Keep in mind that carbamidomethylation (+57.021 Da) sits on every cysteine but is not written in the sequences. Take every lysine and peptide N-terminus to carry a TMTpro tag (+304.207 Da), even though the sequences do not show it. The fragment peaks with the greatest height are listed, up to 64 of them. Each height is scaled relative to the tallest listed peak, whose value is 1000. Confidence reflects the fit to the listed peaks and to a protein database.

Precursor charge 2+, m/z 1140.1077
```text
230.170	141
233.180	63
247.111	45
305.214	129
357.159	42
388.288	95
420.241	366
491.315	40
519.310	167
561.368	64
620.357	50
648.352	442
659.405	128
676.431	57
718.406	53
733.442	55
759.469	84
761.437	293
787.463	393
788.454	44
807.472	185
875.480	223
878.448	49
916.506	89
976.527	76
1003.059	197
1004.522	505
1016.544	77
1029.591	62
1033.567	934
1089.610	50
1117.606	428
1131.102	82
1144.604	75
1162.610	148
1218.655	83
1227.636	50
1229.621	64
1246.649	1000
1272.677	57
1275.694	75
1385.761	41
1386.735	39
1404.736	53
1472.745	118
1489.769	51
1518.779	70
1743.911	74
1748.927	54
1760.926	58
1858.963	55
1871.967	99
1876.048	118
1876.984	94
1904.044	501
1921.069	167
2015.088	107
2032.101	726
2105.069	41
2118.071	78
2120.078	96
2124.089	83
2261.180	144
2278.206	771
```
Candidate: DVELNELEPEKQPM, 99%
Molecular formula: C87[13C]14H165N19[15N]4O33S
Precursor mass error: -0.2 ppm
Bonds covered: 10 of 13
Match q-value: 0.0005
Protein's organism: Rattus norvegicus
Observed mass: 2278.201 Da
Peptide ends: one end was not made by the enzyme
Residues the ladder does not order: P9-E10, K11-Q12, P13-M14
Labelled peaks:
y_2	247.111
whole tag	305.214
y_3-H2O	357.159
b_1	420.241
a_2	491.315
b_2	519.310
internal KQ	561.368
a_3	620.357
b_3	648.352
internal PEK	659.405
a_4	733.442
b_4	761.437
internal PEKQ	787.463
y_4	807.472
b_5	875.480
a_6	976.527
b_6	1004.522
y_6-NH3	1016.544
y_6	1033.567
a_7	1089.610
b_7	1117.606
p-H2O++	1131.102
y_7-H2O	1144.604
y_7	1162.610
a_8	1218.655
b_8-NH3	1229.621
b_8	1246.649
y_8	1275.694
y_9-H2O	1386.735
y_9	1404.736
b_10	1472.745
y_10	1518.779
b_12-H2O	2015.088

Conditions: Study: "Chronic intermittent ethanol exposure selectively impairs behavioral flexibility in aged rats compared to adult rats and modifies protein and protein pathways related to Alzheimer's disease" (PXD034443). Taxonomy: Rattus norvegicus. Sample details: material: hippocampus; time: young adult (8 weeks old at start); tmt mix: ethanol gavage and water gavage rats; fraction: 11. Digestion of the proteins employed trypsin. These spectra were measured on Q Exactive HF.